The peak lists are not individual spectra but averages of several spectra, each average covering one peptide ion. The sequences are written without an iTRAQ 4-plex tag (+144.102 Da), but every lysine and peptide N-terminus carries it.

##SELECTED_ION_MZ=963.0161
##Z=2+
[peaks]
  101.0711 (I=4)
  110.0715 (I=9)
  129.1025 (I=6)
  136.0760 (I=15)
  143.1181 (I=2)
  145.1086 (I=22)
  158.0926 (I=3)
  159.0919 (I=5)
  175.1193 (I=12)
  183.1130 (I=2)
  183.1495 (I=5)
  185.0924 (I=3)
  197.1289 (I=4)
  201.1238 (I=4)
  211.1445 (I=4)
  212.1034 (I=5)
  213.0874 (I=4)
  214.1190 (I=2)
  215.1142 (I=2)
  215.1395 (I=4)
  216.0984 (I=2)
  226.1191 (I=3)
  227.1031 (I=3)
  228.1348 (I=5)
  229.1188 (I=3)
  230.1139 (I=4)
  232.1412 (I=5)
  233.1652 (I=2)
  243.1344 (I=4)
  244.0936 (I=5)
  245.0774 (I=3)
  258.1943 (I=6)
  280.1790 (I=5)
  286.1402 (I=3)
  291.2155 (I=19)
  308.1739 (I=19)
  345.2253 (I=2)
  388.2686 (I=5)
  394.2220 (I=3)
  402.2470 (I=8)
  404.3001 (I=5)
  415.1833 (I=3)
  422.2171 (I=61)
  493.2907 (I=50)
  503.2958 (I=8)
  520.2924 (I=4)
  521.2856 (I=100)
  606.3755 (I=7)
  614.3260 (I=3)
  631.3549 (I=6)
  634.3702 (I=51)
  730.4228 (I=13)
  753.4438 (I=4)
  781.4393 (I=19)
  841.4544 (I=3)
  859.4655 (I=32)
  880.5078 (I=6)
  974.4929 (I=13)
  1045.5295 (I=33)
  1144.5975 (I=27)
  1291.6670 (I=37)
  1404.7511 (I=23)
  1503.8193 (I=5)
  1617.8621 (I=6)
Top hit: YNVLFVADEVQTGLGR
Conf.: very high, 99%
Modified residues: only the fixed ones | Elemental formula: C84[13C]3H137N22[15N]O26 | Bonds covered: 15 of 15 | From protein: Ornithine aminotransferase (OAT, Q6LFH8) | Location: 226-241 | Order taken from the database: none
Assigned peaks: 175.1193: y1+, 232.1412: y2+, 345.2253: y3+, 402.2470: y4+, 503.2958: y5+, 631.3549: y6+, 730.4228: y7+, 859.4655: y8+, 974.4929: y9+, 1045.5295: y10+, 1144.5975: y11+, 1291.6670: y12+, 1404.7511: y13+, 1503.8193: y14+, 1617.8621: y15+, 308.1739: b1+, 422.2171: b2+, 521.2856: b3+, 634.3702: b4+, 781.4393: b5+, 880.5078: b6+, 158.0926: y1-NH3+, 215.1142: y2-NH3+, 614.3260: y6-NH3+, 841.4544: y8-H2O+, 280.1790: a1+, 394.2220: a2+, 493.2907: a3+, 606.3755: a4+, 753.4438: a5+, 201.1238: internal EV-CO, 212.1034: internal QT-H2O, 214.1190: internal NV, 228.1348: internal VQ, 229.1188: internal EV, 230.1139: internal QT, 245.0774: internal DE, 286.1402: internal VAD, 415.1833: internal VADE, 101.0711: immonium Q, 136.0760: immonium Y, 145.1086: tag ion

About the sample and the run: Sample species: Plasmodium falciparum. Fragmentation was carried out by HCD.